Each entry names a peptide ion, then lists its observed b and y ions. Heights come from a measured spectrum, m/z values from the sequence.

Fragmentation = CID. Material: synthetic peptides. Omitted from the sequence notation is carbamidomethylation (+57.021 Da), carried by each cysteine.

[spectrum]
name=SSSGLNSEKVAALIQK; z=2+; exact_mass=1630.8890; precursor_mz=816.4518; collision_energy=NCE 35
262.103/1 <b3+>
275.171/15 <y2+>
319.125/5 <b4+>
388.255/40 <y3+>
432.209/14 <b5+>
495.249/3 <b10++>
500.314/7 <y9++>
501.340/54 <y4+>
530.767/4 <b11++>
543.830/5 <y10++>
546.252/8 <b6+>
566.286/2 <b12++>
572.377/75 <y5+>
600.851/20 <y11++>
622.828/6 <b13++>
633.284/5 <b7+>
643.414/100 <y6+>
657.393/16 <y12++>
679.370/10 <b14++>
685.904/26 <y13++>
729.420/75 <y14++>
742.482/74 <y7+>
743.399/39 <b15++>
762.326/10 <b8+>
772.936/14 <y15++>
870.577/6 <y8+>
890.421/21 <b9+>
989.490/34 <b10+>
999.620/5 <y9+>
1060.527/34 <b11+>
1086.652/7 <y10+>
1131.564/40 <b12+>
1200.695/78 <y11+>
1244.648/39 <b13+>
1313.779/7 <y12+>
1357.732/34 <b14+>
1370.800/2 <y13+>
1457.832/3 <y14+>
1485.791/15 <b15+>

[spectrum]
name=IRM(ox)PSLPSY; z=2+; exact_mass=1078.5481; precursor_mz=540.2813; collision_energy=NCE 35
182.081/2 <y1+>
269.113/4 <y2+>
270.192/2 <b2+>
366.166/68 <y3+>
406.228/7 <b7++>
417.228/4 <b3+>
449.744/13 <b8++>
479.250/5 <y4+>
601.313/5 <b5+>
663.335/3 <y6+>
714.397/100 <b6+>
810.370/2 <y7+>
898.482/5 <b8+>

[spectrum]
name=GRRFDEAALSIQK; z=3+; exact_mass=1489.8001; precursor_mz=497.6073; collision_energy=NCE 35
147.113/2 <y1+>
185.619/1 <b3++>
259.153/1 <b4++>
275.171/2 <y2+>
316.667/60 <b5++>
370.231/1 <b3+>
381.188/9 <b6++>
388.255/1 <y3+>
416.707/3 <b7++>
452.225/7 <b8++>
475.287/5 <y4+>
508.767/11 <b9++>
552.283/66 <b10++>
588.372/3 <y5+>
608.825/26 <b11++>
632.326/4 <b5+>
659.409/11 <y6+>
672.855/100 <b12++>
730.446/4 <y7+>
859.488/14 <y8+>

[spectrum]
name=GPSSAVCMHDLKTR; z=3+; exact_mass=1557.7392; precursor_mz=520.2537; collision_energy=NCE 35
155.081/3 <b2+>
175.119/2 <y1+>
242.114/7 <b3+>
259.176/9 <y4++>
276.167/3 <y2+>
316.690/3 <y5++>
329.146/3 <b4+>
385.219/5 <y6++>
400.183/5 <b5+>
404.262/3 <y3+>
450.740/4 <y7++>
499.251/8 <b6+>
530.755/16 <y8++>
580.289/59 <y9++>
615.808/67 <y10++>
632.373/4 <y5+>
642.297/2 <b12++>
659.282/82 <b7+>
702.840/100 <y12++>
751.366/1 <y13++>
769.432/4 <y6+>
1042.408/2 <b10+>

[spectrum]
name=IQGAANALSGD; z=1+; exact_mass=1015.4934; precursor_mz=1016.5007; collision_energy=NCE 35
299.171/4 <b3+>
370.208/5 <b4+>
391.182/4 <y4+>
441.246/9 <b5+>
555.289/15 <b6+>
576.262/17 <y6+>
626.326/41 <b7+>
647.299/24 <y7+>
718.337/9 <y8+>
739.410/100 <b8+>
775.358/99 <y9+>
826.442/54 <b9+>
883.463/63 <b10+>
903.417/10 <y10+>

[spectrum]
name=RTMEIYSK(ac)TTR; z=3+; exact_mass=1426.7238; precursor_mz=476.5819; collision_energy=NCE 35
175.119/12 <y1+>
189.111/2 <y3++>
258.156/4 <b2+>
259.623/2 <b4++>
274.164/5 <y4++>
276.167/16 <y2+>
316.165/11 <b5++>
317.680/42 <y5++>
377.214/47 <y3+>
389.197/6 <b3+>
397.697/50 <b6++>
399.211/63 <y6++>
441.213/30 <b7++>
455.753/20 <y7++>
518.239/55 <b4+>
520.275/6 <y8++>
526.266/20 <b8++>
547.320/29 <y4+>
576.790/15 <b9++>
627.313/10 <b10++>
631.323/100 <b5+>
634.352/74 <y5+>
636.319/7 <y10++>
794.387/28 <b6+>
797.415/24 <y6+>
881.419/3 <b7+>

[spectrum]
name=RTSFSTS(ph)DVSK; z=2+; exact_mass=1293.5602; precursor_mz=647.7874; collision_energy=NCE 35
234.145/25 <y2+>
258.156/10 <b2+>
308.123/4 <y5++>
333.213/70 <y3+>
345.188/6 <b3+>
358.647/3 <y6++>
402.163/2 <y7++>
424.171/4 <b7++>
448.240/33 <y4+>
475.697/6 <y8++>
481.684/3 <b8++>
492.257/19 <b4+>
519.213/11 <y9++>
531.219/6 <b9++>
569.737/8 <y10++>
574.735/11 <b10++>
579.289/10 <b5+>
615.239/100 <y5+>
680.336/9 <b6+>
716.286/6 <y6+>
803.318/9 <y7+>
847.335/7 <b7+>
950.387/6 <y8+>
962.362/27 <b8+>
1037.419/14 <y9+>
1061.430/25 <b9+>
1138.466/4 <y10+>
1148.462/13 <b10+>

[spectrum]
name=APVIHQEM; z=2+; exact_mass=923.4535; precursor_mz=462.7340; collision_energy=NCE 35
150.058/8 <y1+>
169.097/9 <b2+>
268.166/8 <b3+>
279.101/1 <y2+>
323.687/2 <b6++>
378.689/14 <y6++>
381.250/6 <b4+>
388.208/40 <b7++>
407.159/7 <y3+>
427.215/100 <y7++>
518.309/12 <b5+>
544.218/17 <y4+>
646.367/9 <b6+>
657.302/25 <y5+>
756.371/35 <y6+>
775.410/24 <b7+>
853.424/5 <y7+>

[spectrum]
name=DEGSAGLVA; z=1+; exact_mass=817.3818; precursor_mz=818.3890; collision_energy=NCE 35
302.207/1 <y3+>
430.266/1 <y5+>
460.167/1 <b5+>
517.298/2 <y6+>
574.320/3 <y7+>
630.273/43 <b7+>
729.341/100 <b8+>